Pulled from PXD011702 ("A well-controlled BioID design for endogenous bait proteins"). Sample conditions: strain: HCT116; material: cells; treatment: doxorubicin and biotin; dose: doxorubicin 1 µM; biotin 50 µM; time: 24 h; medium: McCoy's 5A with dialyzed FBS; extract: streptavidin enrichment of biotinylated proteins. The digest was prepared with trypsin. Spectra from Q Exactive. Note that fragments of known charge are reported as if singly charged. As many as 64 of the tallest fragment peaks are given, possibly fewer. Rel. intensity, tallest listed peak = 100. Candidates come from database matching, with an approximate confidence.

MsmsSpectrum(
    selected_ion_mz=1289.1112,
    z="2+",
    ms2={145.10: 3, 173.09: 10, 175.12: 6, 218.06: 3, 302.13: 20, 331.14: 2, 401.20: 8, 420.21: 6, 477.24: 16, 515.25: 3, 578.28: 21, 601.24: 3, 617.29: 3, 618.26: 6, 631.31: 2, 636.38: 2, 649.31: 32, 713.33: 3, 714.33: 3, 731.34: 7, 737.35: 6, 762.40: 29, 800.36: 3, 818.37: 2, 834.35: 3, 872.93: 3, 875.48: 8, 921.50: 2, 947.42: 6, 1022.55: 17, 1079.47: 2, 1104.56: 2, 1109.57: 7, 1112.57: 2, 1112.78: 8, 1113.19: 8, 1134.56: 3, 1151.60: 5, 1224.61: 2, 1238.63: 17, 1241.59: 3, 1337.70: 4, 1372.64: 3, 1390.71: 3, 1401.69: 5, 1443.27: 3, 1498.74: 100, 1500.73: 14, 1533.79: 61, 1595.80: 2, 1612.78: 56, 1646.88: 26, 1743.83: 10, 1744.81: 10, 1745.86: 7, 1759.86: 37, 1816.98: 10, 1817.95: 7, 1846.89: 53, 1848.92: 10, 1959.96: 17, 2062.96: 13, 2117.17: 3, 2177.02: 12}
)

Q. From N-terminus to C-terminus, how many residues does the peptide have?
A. The peptide has 24 residues.

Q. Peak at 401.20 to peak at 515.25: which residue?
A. Observed difference: 114.05. Matching residue: asparagine (N). Residue mass: 114.04.

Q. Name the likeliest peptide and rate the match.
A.
  TAEVNCLSFNPYSEFILATGSADK: 0.99

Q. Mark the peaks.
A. 420.21 = y4+, 477.24 = y5+, 578.28 = y6+, 649.31 = y7+, 762.40 = y8+, 875.48 = y9+, 1022.55 = y10+, 1151.60 = y11+, 1238.63 = y12+, 1401.69 = y13+, 1498.74 = y14+, 1612.78 = y15+, 1759.86 = y16+, 1846.89 = y17+, 1959.96 = y18+, 2062.96 = y19+, 2177.02 = y20+, 173.09 = b2+, 302.13 = b3+, 401.20 = b4+, 515.25 = b5+, 618.26 = b6+, 731.34 = b7+, 818.37 = b8+, 1079.47 = b10+, 631.31 = y7-H2O+, 1134.56 = y11-NH3+, 601.24 = b6-NH3+, 713.33 = b7-H2O+, 800.36 = b8-H2O+, 947.42 = b9-H2O+, 145.10 = a2+, 218.06 = internal-NC, 331.14 = internal-NCL, 737.35 = internal-PYSEFI